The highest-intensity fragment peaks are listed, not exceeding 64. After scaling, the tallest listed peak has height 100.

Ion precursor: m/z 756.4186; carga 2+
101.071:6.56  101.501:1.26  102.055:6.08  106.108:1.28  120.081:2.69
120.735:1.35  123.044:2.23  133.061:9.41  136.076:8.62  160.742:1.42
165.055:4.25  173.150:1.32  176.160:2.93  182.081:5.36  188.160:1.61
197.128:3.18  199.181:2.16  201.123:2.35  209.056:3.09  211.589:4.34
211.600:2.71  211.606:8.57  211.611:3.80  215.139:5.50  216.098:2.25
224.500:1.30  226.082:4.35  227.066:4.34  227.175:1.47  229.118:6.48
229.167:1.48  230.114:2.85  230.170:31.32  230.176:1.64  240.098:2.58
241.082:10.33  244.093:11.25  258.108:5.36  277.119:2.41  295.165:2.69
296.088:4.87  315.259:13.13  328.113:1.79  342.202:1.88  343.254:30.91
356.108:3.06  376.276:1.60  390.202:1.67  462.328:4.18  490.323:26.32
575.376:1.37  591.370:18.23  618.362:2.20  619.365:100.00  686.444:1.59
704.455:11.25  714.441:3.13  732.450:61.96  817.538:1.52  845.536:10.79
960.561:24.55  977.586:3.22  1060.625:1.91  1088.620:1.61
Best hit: (tmt)-LFELLDQEIY (prob. 0.90)
Mods: a TMT 6/10/11-plex tag on the N-terminus
Chemical formula: C69[13C]4H111N12[15N]O21
Calculated mass: 1510.8122 Da
Error: +6.9 ppm
Bonds covered: 9 of 9
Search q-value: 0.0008
Taxon: Drosophila melanogaster
Peptide ends: one end was not made by the enzyme
Ions assigned:
101.071:6.56 [imm Q]  101.501:1.26 [unknown]  102.055:6.08 [imm E]  106.108:1.28 [unknown]  120.081:2.69 [imm F]
120.735:1.35 [unknown]  123.044:2.23 [unknown]  133.061:9.41 [unknown]  136.076:8.62 [imm Y]  160.742:1.42 [unknown]
165.055:4.25 [unknown]  173.150:1.32 [unknown]  176.160:2.93 [unknown]  182.081:5.36 [y1]  188.160:1.61 [unknown]
197.128:3.18 [unknown]  199.181:2.16 [int(LL-CO)]  201.123:2.35 [int(LD-CO)]  209.056:3.09 [unknown]  211.589:4.34 [unknown]
211.600:2.71 [unknown]  211.606:8.57 [unknown]  211.611:3.80 [unknown]  215.139:5.50 [unknown]  216.098:2.25 [int(DQ-CO)]
224.500:1.30 [unknown]  226.082:4.35 [unknown]  227.066:4.34 [unknown]  227.175:1.47 [int(LL)]  229.118:6.48 [int(LD)]
229.167:1.48 [unknown]  230.114:2.85 [int(QE-CO)]  230.170:31.32 [cleaved tag]  230.176:1.64 [unknown]  240.098:2.58 [int(QE-H2O)]
241.082:10.33 [unknown]  244.093:11.25 [int(DQ)]  258.108:5.36 [int(QE)]  277.119:2.41 [int(FE)]  295.165:2.69 [y2]
296.088:4.87 [unknown]  315.259:13.13 [a1]  328.113:1.79 [unknown]  342.202:1.88 [int(LLD)]  343.254:30.91 [b1]
356.108:3.06 [unknown]  376.276:1.60 [unknown]  390.202:1.67 [int(FEL)]  462.328:4.18 [a2]  490.323:26.32 [b2]
575.376:1.37 [unknown]  591.370:18.23 [a3]  618.362:2.20 [unknown]  619.365:100.00 [b3]  686.444:1.59 [unknown]
704.455:11.25 [a4]  714.441:3.13 [b4-H2O]  732.450:61.96 [b4]  817.538:1.52 [a5]  845.536:10.79 [b5]
960.561:24.55 [b6]  977.586:3.22 [unknown]  1060.625:1.91 [a7]  1088.620:1.61 [b7]

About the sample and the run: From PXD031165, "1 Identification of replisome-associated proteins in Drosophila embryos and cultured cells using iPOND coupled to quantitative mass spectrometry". Sampled organism(s): Drosophila melanogaster. Recorded for this sample: material: whole embryos; time: 3-5 h after egg laying (post-MZT); extract: iPOND streptavidin pull-down of EdU-labelled nascent chromatin; multiplexed conditions: EdU pulse and thymidine chase replicates. Protease used: trypsin. MS/MS fragmentation: HCD.